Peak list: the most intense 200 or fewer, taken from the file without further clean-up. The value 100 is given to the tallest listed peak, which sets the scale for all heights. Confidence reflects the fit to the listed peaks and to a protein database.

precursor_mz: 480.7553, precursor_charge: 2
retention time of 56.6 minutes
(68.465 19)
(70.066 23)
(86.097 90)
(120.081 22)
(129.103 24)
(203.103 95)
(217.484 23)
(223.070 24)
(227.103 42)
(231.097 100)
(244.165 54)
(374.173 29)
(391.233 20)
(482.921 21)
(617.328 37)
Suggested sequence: TELPEFPK (prob. 0.99)
Modified residues: none
Formula: C45H69N9O14
Precursor error: -0.4 ppm
Share of listed intensity explained: 86%
Bond coverage: 4 of 7
Protein's organism: Streptococcus pneumoniae
Stretches of unproven order: T1-E2, P4-E5, P7-K8
What each peak is: 244.165 = y2 | 391.233 = y3 | 617.328 = y5 | 231.097 = b2 | 129.103 = y1-H2O | 203.103 = a2 | 227.103 = internal PE | 374.173 = internal PEF | 70.066 = immonium P | 86.097 = immonium L/I | 120.081 = immonium F

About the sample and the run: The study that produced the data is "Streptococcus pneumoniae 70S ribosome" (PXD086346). Sampled organism(s): Streptococcus pneumoniae TIGR4. Experimental condition: strain: TIGR4; material: purified 70S ribosome; extract: in-gel trypsin digest, three gel slices. Peptides were produced with trypsin as the protease. These spectra were measured on Q Exactive HF.